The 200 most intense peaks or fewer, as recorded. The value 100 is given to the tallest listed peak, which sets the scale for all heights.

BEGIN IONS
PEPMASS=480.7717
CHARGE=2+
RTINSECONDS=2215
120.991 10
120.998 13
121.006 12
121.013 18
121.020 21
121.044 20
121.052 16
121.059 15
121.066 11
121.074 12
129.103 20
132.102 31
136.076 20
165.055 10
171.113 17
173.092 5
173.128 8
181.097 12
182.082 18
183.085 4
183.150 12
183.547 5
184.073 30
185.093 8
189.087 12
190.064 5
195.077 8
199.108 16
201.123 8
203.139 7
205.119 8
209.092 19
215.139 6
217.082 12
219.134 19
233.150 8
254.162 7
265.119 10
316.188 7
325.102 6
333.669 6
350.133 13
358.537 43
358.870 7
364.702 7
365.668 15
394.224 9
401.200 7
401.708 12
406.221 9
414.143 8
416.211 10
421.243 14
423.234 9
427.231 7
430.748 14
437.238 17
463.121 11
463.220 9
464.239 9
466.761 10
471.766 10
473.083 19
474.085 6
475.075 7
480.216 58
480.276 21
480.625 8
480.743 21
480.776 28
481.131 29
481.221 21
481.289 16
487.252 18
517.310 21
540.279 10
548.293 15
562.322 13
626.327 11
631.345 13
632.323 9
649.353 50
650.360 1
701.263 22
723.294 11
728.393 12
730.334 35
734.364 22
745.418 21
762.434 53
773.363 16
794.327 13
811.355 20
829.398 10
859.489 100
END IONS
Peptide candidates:
1) TPLSKSNTL - 0.99
Modifications: none
Formula: C41H73N11O15
Species: Homo sapiens
Observed mass: 959.529 Da
Marked peaks: [(132.102, "y1"), (171.113, "a2"), (181.097, "b2-H2O"), (199.108, "b2"), (215.139, "y2-H2O"), (233.150, "y2"), (364.702, "b7 2+"), (406.221, "b8-H2O 2+"), (416.211, "y4-H2O"), (421.243, "y8-H2O 2+"), (471.766, "prec-H2O 2+"), (480.776, "prec 2+"), (562.322, "y5"), (631.345, "y6-H2O"), (632.323, "y6-NH3"), (649.353, "y6"), (650.360, "y6 13C"), (728.393, "b7"), (762.434, "y7"), (859.489, "y8")]

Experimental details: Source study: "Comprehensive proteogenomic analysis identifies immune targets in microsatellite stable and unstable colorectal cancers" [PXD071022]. Source species: Homo sapiens. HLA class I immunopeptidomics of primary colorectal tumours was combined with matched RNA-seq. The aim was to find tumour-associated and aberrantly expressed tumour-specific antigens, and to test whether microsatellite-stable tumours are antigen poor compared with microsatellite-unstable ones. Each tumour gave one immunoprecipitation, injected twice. Experimental condition: material: primary tumor tissue (colon); clinical group: colorectal adenocarcinoma; extract: HLA class I peptides (W6/32 immunoprecipitation). Enzyme: none (no digestion step). The mass spectrometer was Orbitrap Ascend.